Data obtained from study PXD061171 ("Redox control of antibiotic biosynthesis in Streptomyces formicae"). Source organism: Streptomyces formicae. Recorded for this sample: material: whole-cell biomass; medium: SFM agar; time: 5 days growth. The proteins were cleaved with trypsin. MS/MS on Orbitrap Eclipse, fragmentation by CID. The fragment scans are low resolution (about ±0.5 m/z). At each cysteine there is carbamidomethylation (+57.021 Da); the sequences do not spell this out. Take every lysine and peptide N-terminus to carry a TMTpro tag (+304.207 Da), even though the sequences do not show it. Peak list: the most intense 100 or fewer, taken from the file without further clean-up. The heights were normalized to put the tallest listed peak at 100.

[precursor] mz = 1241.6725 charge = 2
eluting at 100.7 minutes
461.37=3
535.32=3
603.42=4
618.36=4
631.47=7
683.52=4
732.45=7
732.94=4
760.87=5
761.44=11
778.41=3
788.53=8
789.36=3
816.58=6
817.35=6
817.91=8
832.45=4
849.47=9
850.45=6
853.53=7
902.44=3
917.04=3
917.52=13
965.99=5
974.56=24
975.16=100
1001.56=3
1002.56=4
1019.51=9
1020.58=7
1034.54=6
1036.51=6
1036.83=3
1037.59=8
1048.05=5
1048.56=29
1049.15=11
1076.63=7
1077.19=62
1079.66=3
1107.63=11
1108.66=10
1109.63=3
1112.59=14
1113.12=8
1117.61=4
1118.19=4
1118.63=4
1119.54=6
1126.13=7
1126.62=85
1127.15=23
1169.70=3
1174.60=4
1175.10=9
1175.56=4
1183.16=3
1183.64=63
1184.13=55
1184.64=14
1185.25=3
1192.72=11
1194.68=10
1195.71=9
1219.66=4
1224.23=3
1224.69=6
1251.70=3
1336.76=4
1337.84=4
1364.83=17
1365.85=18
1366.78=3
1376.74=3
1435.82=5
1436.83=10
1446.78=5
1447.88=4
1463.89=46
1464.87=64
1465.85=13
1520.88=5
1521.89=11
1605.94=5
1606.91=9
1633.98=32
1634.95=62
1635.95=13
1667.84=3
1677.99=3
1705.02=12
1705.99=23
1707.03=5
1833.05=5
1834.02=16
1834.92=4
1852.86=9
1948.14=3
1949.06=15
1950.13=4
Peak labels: y5 = 535.32, y7 = 778.41, y8 = 849.47, y11 = 1118.63, b1 = 461.37, b3 = 631.47, b5 = 816.58, b7 = 1036.51, b8 = 1107.63, b9 = 1194.68, b10 = 1251.70, b11 = 1364.83, b12 = 1463.89, b13 = 1520.88, b14 = 1633.98, b15 = 1705.02, b16 = 1833.05, b17 = 1948.14, b17++ = 974.56, y8-NH3 = 832.45, y10-H2O = 1001.56, y10-NH3 = 1002.56, y19-H2O = 1834.02, a3 = 603.42, a5 = 788.53, a8 = 1079.66, a14 = 1605.94, y10 or b7-NH3 = 1019.51, y8 M+1 = 850.45, b9 M+1 = 1195.71, b11 M+1 = 1365.85
First choice: RAVGQGYASGLVGIAQDFGVNV
Assignment confidence: confident
Modified residues: only the fixed ones
Formula: C104[13C]7H177N29[15N]2O33
Monoisotopic mass: 2481.3301 Da
Mass error: +0.2 ppm
Matched intensity: 24%
Measured neutral mass: 2481.330 Da
Residues the ladder does not order: A2-V3, G4-Q5, G6-Y7, F18-V22